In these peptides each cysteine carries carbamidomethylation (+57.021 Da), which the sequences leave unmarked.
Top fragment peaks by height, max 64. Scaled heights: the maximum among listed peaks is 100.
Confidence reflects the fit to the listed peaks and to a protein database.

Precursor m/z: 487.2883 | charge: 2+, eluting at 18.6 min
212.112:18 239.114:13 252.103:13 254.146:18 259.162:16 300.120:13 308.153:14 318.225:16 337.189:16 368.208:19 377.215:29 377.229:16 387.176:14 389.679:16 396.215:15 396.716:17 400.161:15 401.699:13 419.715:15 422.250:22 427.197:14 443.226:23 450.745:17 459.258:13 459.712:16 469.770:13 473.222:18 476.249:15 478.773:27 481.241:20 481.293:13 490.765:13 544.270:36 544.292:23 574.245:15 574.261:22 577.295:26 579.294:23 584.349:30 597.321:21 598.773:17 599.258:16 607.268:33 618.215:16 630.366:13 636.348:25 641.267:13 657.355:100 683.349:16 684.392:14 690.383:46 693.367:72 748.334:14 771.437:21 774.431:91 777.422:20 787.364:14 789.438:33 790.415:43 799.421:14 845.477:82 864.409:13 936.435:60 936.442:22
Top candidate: KAGADTLIGK
Confidence: confident
Could also be: none in contention
Molecular formula: C42H76N12O14 | Mass error: +1.7 ppm | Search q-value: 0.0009 | Protein match: DUF2147 domain-containing protein (CCNA_03949, A0A0H3J445) | Neutral mass: 972.562 Da | Order not shown by the fragments: G3-D5, I8-K10
Fragment assignments: {"377.215": "b8-NH3 2+", "443.226": "b5", "478.773": "parent-NH3 2+", "544.270": "b6", "657.355": "b7", "774.431": "y8", "845.477": "y9"}

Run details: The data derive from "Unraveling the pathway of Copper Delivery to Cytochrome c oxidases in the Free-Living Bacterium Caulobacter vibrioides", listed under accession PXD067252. The sample originates from Caulobacter vibrioides NA1000. Sample conditions: strain: NA1000; material: whole cells. Proteolytic enzyme: trypsin. The measurements were made on timsTOF Pro.